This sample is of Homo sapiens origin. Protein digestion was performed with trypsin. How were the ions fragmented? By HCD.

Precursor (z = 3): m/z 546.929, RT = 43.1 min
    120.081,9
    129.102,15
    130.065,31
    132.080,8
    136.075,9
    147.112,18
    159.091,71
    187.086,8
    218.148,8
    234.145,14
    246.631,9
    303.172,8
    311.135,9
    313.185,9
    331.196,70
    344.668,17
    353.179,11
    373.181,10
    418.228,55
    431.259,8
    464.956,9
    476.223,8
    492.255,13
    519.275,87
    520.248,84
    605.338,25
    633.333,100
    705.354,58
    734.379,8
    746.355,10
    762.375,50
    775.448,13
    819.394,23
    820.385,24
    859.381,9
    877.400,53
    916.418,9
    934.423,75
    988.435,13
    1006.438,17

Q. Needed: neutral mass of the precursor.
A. Neutral mass = 3 × (m/z − 1.00728) = 1637.765 Da.

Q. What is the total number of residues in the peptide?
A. The peptide is 14 residues long.

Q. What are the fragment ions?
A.
120.081 immonium F
129.102 y1-H2O
147.112 y1
159.091 immonium W
234.145 y2
313.185 y3-H2O
331.196 y3
344.668 y6-NH3 2+
353.179 y6 2+
373.181 b3
418.228 y4
492.255 a4
519.275 y5
520.248 b4
605.338 a5
633.333 b5
705.354 y6
734.379 a6
762.375 b6
819.394 b7
820.385 y7
877.400 y8
916.418 b8-H2O
934.423 b8
988.435 y9-H2O
1006.438 y9

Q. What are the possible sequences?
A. DRTFLEGDWTSPSK (confidence 99%)